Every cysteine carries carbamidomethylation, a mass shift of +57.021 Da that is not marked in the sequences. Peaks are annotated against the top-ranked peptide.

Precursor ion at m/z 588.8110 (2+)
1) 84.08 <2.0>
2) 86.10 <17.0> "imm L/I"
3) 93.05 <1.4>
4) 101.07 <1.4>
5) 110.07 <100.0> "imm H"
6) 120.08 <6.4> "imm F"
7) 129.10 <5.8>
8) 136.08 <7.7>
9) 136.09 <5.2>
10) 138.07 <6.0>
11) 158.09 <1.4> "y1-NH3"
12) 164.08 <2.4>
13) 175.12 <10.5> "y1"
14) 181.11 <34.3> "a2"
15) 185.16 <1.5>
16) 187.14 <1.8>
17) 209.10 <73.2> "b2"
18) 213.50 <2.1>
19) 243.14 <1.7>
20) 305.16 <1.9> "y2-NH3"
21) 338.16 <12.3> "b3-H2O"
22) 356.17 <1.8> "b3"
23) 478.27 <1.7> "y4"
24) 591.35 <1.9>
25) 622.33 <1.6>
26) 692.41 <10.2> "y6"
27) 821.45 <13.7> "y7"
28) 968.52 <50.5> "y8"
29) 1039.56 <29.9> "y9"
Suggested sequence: HAFETLGVFR
Confidence: 0.99
Mods: none
Theoretical neutral mass: 1175.6087 Da
Backbone bonds with an ion: 6 of 9
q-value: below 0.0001
Observed mass: 1175.607 Da

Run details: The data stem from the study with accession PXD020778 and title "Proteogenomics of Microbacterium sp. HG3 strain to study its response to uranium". Sample from Microbacterium sp. The sample: strain: HG3. Digestion was done with trypsin. The measurements were made on Q Exactive HF.